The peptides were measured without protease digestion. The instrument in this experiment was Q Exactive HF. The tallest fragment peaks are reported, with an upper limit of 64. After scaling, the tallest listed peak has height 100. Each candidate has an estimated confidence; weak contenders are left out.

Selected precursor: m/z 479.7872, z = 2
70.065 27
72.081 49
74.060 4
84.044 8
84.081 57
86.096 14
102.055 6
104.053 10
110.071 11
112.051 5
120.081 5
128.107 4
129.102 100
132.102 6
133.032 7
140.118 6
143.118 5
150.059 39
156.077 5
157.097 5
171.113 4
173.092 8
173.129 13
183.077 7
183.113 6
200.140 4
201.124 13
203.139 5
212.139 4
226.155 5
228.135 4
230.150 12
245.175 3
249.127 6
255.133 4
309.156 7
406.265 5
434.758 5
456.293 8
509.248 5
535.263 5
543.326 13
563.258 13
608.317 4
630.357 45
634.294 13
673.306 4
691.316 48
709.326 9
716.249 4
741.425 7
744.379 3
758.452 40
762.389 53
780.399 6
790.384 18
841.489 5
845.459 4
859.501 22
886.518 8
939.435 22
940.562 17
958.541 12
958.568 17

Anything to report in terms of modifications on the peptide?
Nope.

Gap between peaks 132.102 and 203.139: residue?
The match is alanine (A): gap 71.037, residue mass 71.037.

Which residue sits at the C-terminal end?
L/I, that is, leucine or isoleucine.

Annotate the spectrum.
70.065 Imm-P; 72.081 Imm-V; 74.060 Imm-T; 84.081 Imm-K-NH3; 86.096 Imm-L/I; 132.102 y1; 173.129 a2; 183.113 b2-H2O; 201.124 b2; 203.139 y2; 456.293 y4; 543.326 y5; 630.357 y6; 741.425 y7-NH3; 758.452 y7; 841.489 y8-H2O; 859.501 y8; 958.568 precursor

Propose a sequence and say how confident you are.
VTKSSPRAL - high

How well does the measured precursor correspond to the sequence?
With a calculated m/z of 479.7876, the error comes to -0.9 ppm.